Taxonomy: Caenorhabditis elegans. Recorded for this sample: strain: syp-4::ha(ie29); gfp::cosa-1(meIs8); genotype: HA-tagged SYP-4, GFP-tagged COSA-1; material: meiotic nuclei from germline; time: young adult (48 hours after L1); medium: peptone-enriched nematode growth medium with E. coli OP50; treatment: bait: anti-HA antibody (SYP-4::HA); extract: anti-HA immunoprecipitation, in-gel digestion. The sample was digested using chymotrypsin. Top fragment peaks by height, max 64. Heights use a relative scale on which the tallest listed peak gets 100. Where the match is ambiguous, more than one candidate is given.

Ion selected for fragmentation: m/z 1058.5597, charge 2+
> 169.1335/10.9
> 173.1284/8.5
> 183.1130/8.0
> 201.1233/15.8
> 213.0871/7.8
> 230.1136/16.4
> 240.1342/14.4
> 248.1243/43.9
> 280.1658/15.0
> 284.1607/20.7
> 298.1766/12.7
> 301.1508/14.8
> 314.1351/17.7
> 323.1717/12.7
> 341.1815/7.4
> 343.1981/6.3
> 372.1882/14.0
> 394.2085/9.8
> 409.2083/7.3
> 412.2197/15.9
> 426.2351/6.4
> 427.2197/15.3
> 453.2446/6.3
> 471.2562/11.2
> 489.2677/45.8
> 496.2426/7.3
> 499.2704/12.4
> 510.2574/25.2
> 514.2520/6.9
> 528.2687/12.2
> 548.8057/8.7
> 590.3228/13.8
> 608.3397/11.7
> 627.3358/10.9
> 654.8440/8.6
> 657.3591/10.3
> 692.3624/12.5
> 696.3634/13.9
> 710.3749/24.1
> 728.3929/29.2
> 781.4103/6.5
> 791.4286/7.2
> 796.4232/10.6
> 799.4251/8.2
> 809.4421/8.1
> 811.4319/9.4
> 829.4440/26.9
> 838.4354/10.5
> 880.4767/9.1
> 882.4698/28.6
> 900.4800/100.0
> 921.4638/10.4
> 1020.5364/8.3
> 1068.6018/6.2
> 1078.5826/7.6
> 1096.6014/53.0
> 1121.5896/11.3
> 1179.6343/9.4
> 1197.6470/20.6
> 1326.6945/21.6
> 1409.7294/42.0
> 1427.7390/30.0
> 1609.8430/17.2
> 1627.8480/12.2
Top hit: KTSTAPAATAPVTETVTVAATQ - 0.99
PTMs: none
Monoisotopic mass: 2115.1059 Da
Precursor error: -0.5 ppm
Source protein: La-related protein 1 (larp-1, D5MCN2)
Termini: one end was not made by the enzyme
Fragment assignments:
  900.48 b10
  1096.60 b12
  489.27 b5
  248.12 y2
  1409.73 b15-H2O
  1427.74 b15
  728.39 b8
  882.47 b10-H2O
  829.44 b9
  1326.69 b14
  1197.65 b13
  1609.84 b17-H2O
  230.11 y2-H2O
  412.22 int(PAATA)
  201.12 int(VT)
  427.22 int(PVTE)
  280.17 int(PVT-H2O)
  301.15 y3-H2O
  240.13 int(APA)
  372.19 y4-H2O
  298.18 int(PVT)
  499.27 b11²⁺
  1627.85 b17
  528.27 int(PVTET)
  471.26 b5-H2O
  627.34 int(PVTETV)
  657.36 b7
  1179.63 b13-H2O
  811.43 b9-H2O
  548.81 b12²⁺
  654.84 b14-H2O²⁺
  173.13 int(VT-CO)
  183.11 int(VT-H2O)
  1078.58 b12-H2O
  341.18 int(TAPA)
  343.20 int(TVAA)
  1068.60 a12